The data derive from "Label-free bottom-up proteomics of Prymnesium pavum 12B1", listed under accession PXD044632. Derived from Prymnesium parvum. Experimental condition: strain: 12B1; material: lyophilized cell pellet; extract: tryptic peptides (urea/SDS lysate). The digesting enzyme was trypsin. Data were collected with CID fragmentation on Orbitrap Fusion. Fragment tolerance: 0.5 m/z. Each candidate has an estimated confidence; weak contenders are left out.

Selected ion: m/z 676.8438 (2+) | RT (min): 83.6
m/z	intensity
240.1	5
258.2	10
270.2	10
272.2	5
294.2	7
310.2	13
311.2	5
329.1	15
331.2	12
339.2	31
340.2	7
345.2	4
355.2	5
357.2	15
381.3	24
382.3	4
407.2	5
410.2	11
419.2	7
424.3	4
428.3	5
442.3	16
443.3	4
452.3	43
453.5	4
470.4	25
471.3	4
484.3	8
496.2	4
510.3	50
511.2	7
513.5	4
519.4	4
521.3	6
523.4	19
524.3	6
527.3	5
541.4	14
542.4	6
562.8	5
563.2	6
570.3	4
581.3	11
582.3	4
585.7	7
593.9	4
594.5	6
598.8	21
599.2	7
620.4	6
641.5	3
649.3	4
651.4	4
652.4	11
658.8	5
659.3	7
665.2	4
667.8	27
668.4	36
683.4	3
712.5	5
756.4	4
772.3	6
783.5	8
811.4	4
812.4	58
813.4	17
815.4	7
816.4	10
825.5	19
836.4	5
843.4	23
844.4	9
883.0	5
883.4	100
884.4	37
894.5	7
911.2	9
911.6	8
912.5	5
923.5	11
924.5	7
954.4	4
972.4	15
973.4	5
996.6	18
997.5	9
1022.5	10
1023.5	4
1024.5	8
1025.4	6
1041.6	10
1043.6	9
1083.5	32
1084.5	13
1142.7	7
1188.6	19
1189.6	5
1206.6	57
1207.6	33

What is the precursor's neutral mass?
The expression (m/z − 1.00728) × 2 evaluates to 1351.673 Da.

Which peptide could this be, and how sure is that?
GVISIAC[Carbamidomethyl]AAEAYK [99%]

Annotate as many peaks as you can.
- 270.2: b(3)
- 310.2: y(2)
- 339.2: b(4)-H2O
- 357.2: b(4)
- 381.3: y(3)
- 382.3: y(3) isotope
- 442.3: a(5) or y(8)^2+
- 452.3: b(5)-H2O
- 470.4: b(5)
- 471.3: b(5) isotope
- 510.3: y(4)
- 511.2: y(4) isotope
- 523.4: b(6)-H2O
- 524.3: b(6)-H2O isotope
- 541.4: b(6)
- 581.3: y(5)
- 582.3: y(5) isotope
- 598.8: y(11)^2+
- 652.4: y(6)
- 667.8: precursor-H2O^2+
- 683.4: b(7)-H2O
- 772.3: b(8)
- 812.4: y(7)
- 813.4: y(7) isotope
- 825.5: b(9)-H2O
- 843.4: b(9)
- 844.4: b(9) isotope
- 883.4: y(8)
- 884.4: y(8) isotope
- 954.4: b(10)-H2O
- 972.4: b(10)
- 973.4: b(10) isotope
- 996.6: y(9)
- 997.5: y(9) isotope
- 1043.6: b(11)
- 1083.5: y(10)
- 1084.5: y(10) isotope
- 1188.6: b(12)-H2O
- 1189.6: b(12)-H2O isotope
- 1206.6: b(12)
- 1207.6: b(12) isotope

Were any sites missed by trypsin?
Zero missed sites.

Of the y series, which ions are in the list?
y2, y3, y4, y5, y6, y7, y8, y9, y10 and y11.